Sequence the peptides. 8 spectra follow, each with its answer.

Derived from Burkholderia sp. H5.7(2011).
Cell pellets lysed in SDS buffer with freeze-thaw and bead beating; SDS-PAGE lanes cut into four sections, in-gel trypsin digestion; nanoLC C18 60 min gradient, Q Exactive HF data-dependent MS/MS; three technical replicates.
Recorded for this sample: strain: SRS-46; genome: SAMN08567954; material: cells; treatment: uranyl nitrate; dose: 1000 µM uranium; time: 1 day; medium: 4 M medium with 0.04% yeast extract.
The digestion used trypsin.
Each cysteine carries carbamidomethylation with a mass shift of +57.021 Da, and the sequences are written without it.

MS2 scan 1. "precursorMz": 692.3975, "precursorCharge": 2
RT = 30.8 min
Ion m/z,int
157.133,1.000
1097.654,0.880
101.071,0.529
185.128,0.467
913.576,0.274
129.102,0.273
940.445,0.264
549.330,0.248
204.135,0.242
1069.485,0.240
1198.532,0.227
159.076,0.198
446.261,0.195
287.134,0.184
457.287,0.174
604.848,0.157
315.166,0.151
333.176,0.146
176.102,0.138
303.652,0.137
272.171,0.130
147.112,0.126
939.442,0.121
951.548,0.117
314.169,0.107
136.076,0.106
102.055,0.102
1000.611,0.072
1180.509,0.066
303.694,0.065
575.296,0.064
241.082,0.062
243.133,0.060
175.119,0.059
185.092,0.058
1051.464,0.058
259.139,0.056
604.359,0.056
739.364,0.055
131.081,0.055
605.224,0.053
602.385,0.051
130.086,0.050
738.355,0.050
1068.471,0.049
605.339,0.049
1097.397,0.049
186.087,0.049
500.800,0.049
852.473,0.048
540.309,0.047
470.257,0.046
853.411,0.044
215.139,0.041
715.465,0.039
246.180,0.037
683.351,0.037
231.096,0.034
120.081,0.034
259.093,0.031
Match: TGQPSPTLLDKVK
How sure: very high, 99%
Precursor error: +2.5 ppm
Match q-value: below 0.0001
Measured neutral mass: 1382.780 Da
Annotated peaks: 101.071: Imm-Q | 129.102: y1-H2O | 130.086: y1-NH3 | 131.081: a2 | 147.112: y1 | 159.076: b2 | 246.180: y2 | 259.139: a3 | 287.134: b3 | 457.287: y8++ | 500.800: y9++ | 549.330: y10++ | 602.385: y5 | 604.359: y11-H2O++ | 604.848: y11-NH3++ | 715.465: y6 | 913.576: y8 | 1000.611: y9 | 1097.654: y10
Likely also present: ALEESNYELEGK, charge 2, m/z 691.33; its peaks: 185.128: b2 | 204.135: y2 | 314.169: b3 | 333.176: y3 | 446.261: y4 | 939.442: y8

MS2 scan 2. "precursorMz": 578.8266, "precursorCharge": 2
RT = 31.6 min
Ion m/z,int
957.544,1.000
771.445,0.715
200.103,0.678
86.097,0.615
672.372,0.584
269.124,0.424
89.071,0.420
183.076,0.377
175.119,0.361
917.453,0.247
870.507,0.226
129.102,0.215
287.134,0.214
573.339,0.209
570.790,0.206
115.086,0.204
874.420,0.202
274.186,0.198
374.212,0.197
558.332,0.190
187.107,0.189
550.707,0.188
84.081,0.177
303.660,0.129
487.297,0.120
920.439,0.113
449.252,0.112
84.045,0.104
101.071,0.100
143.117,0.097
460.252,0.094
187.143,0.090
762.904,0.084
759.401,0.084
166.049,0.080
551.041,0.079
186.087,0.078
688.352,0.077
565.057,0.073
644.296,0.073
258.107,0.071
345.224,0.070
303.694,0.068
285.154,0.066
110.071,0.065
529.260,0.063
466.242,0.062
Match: AQSVVNALAQR
How sure: very high, 99%
Precursor error: +2.3 ppm
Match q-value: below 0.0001
Measured neutral mass: 1155.639 Da
Annotated peaks: 84.045: Imm-Q-NH3 | 86.097: Imm-L/I | 101.071: Imm-Q | 175.119: y1 | 183.076: b2-NH3 | 186.087: int(NA) | 187.107: int(SV) | 200.103: b2 | 269.124: b3-H2O | 285.154: int(VNA) | 287.134: b3 | 374.212: y3 | 487.297: y4 | 558.332: y5 | 672.372: y6 | 771.445: y7 | 870.507: y8 | 957.544: y9

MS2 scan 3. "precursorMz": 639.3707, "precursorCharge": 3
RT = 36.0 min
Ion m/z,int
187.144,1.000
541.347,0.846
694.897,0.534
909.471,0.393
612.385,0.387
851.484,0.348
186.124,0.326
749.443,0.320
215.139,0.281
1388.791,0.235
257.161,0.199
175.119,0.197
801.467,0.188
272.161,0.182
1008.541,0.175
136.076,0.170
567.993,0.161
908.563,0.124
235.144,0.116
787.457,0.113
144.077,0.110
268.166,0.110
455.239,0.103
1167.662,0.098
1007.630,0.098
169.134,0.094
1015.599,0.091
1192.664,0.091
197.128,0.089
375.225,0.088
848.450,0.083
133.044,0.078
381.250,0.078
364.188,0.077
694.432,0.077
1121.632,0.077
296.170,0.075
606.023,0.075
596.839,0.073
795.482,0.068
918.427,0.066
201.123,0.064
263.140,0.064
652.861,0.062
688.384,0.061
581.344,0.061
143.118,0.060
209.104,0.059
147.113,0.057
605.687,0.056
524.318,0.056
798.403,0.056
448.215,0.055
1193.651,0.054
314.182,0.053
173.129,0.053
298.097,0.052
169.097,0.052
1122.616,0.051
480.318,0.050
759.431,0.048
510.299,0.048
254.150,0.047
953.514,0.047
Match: TLGAGKPVALVCHAPGVLR
How sure: very high, 99%
Precursor error: +4.0 ppm
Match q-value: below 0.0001
Measured neutral mass: 1915.090 Da
Annotated peaks: 133.044: Imm-C(cam) | 169.097: int(AP) | 175.119: y1 | 186.124: int(GK) | 187.144: a2 | 197.128: b2-H2O | 209.104: int(HA) | 215.139: b2 | 254.150: b3-H2O | 257.161: int(AGK) | 268.166: int(PVA) | 272.161: b3 | 298.097: int(CH) | 314.182: int(GAGK) | 375.225: y7++ | 381.250: int(PVAL) | 455.239: y8++ | 480.318: int(PVALV) | 510.299: b6-H2O | 524.318: y5-NH3 | 541.347: y5 | 567.993: y17+++ | 596.839: y11++ | 605.687: y18+++ | 606.023: y18+++ M+1 | 612.385: y6 | 652.861: b13++ | 688.384: b14++ | 694.897: y13++ | 749.443: y7 | 787.457: y15++ | 795.482: b9 | 851.484: y17++ | 908.563: b10 | 909.471: y8 | 1007.630: b11 | 1008.541: y9 | 1121.632: y10 | 1167.662: b12 | 1192.664: y11 | 1388.791: y13

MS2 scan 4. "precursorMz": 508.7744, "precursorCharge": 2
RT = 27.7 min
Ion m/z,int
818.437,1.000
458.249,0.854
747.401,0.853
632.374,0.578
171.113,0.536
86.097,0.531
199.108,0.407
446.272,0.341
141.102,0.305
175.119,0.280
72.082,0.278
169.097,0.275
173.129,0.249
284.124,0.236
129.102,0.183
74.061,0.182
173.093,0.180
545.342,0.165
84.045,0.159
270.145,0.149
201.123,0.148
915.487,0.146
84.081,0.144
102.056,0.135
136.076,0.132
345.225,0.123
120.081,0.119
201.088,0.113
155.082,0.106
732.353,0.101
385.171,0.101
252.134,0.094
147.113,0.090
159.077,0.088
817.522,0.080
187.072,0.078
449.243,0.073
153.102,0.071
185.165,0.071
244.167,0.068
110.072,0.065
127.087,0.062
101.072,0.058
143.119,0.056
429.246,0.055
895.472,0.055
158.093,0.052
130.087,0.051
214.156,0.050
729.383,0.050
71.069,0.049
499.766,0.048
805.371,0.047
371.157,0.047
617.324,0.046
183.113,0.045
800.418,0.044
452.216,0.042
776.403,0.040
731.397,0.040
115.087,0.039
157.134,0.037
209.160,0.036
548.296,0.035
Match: TPADSVTGIR
How sure: very high, 99%
Precursor error: +4.3 ppm
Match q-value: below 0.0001
Measured neutral mass: 1015.534 Da
Annotated peaks: 72.082: Imm-V | 74.061: a1 | 86.097: Imm-L/I | 141.102: int(PA-CO) | 158.093: y1-NH3 | 159.077: int(TG) | 169.097: int(PA) | 171.113: a2 | 173.129: int(VT-CO) | 175.119: y1 | 183.113: int(VT-H2O) | 187.072: int(AD) | 199.108: b2 | 201.123: int(VT) | 252.134: b3-H2O | 270.145: b3 | 284.124: int(PAD) | 345.225: y3 | 371.157: int(PADS) | 385.171: b4 | 429.246: y4-NH3 | 446.272: y4 | 449.243: y9-H2O++ | 458.249: y9++ | 499.766: p-H2O++ | 545.342: y5 | 632.374: y6 | 729.383: y7-H2O | 747.401: y7 | 818.437: y8 | 915.487: y9

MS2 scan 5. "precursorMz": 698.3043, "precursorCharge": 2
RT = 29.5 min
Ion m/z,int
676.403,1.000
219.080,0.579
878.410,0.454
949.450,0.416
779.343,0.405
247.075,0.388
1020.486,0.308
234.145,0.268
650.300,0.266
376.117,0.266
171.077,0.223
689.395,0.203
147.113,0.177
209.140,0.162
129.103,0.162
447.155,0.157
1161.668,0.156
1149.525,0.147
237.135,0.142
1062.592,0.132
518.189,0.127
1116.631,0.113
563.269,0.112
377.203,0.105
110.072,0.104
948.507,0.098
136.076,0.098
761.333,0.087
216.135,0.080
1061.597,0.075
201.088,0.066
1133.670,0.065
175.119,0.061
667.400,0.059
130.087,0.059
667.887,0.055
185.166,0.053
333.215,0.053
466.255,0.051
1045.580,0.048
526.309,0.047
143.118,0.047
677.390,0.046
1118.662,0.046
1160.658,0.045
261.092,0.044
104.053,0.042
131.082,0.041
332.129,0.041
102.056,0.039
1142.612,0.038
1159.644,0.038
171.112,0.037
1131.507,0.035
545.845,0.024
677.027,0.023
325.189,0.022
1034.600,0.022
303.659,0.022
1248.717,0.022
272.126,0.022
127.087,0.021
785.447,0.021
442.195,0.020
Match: DMEAAVESGETEK
How sure: very high, 99%
Precursor error: +4.9 ppm
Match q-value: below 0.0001
Measured neutral mass: 1394.594 Da
Annotated peaks: 102.056: Imm-E | 104.053: Imm-M | 129.103: y1-H2O | 130.087: y1-NH3 | 143.118: int(AV-CO) | 147.113: y1 | 171.112: int(AV) | 201.088: int(EA) | 219.080: a2 | 247.075: b2 | 261.092: int(ME) | 272.126: int(EAA) | 332.129: int(MEA) | 376.117: b3 | 377.203: y3 | 447.155: b4 | 518.189: b5 | 563.269: y5 | 650.300: y6 | 761.333: y7-H2O | 779.343: y7 | 878.410: y8 | 949.450: y9 | 1020.486: y10 | 1149.525: y11

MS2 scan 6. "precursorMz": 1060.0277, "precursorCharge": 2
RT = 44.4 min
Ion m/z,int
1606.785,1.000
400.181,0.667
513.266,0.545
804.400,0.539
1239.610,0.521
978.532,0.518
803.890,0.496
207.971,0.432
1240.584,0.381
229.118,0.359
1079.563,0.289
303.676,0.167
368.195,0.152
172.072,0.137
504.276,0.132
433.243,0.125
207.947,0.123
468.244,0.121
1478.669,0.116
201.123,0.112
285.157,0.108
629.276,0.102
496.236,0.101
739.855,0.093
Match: DLGNLPGNVCTPTYLANTAK
How sure: high, 90%
Precursor error: -0.3 ppm
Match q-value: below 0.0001
Measured neutral mass: 2118.041 Da
Annotated peaks: 172.072: int(GN) | 201.123: a2 | 229.118: b2 | 285.157: int(LGN) | 368.195: int(PGNV) | 400.181: b4 | 433.243: y4 | 496.236: b5-NH3 | 504.276: y5 | 513.266: b5 | 803.890: y15++ | 978.532: y9 | 1079.563: y10 | 1239.610: y11 | 1606.785: y15

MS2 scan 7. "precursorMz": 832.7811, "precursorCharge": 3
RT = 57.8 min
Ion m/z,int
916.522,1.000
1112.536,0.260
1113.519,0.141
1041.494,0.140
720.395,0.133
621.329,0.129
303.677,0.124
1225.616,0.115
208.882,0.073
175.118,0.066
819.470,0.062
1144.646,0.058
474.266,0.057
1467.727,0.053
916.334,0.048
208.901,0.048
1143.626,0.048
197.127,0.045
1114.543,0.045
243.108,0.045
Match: GYDQLIHDVALQNLPVVFAIDR
How sure: high, 90%
Precursor error: +1.7 ppm
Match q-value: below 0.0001
Measured neutral mass: 2495.321 Da
Annotated peaks: 175.118: y1 | 197.127: int(PV) | 243.108: int(QN) | 474.266: y4 | 621.329: y5 | 720.395: y6 | 819.470: y7 | 916.522: y8 | 1041.494: b9 | 1112.536: b10 | 1225.616: b11 | 1467.727: b13

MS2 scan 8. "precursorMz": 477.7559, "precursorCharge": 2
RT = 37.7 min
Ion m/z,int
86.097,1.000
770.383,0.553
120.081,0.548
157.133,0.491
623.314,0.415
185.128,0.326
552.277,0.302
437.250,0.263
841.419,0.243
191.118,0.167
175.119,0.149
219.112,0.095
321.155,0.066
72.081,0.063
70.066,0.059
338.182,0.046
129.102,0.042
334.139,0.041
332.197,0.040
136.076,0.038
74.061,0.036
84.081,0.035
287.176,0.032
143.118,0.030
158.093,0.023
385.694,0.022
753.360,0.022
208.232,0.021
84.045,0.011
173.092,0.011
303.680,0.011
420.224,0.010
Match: LAFADVYR
How sure: very high, 99%
Precursor error: +0.2 ppm
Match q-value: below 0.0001
Measured neutral mass: 953.497 Da
Annotated peaks: 72.081: Imm-V | 86.097: Imm-L/I | 120.081: Imm-F | 136.076: Imm-Y | 157.133: a2 | 158.093: y1-NH3 | 175.119: y1 | 185.128: b2 | 191.118: int(AF-CO) | 219.112: int(AF) | 321.155: y2-NH3 | 332.197: b3 | 334.139: int(FAD) | 338.182: y2 | 385.694: y6++ | 420.224: y3-NH3 | 437.250: y3 | 552.277: y4 | 623.314: y5 | 753.360: y6-NH3 | 770.383: y6 | 841.419: y7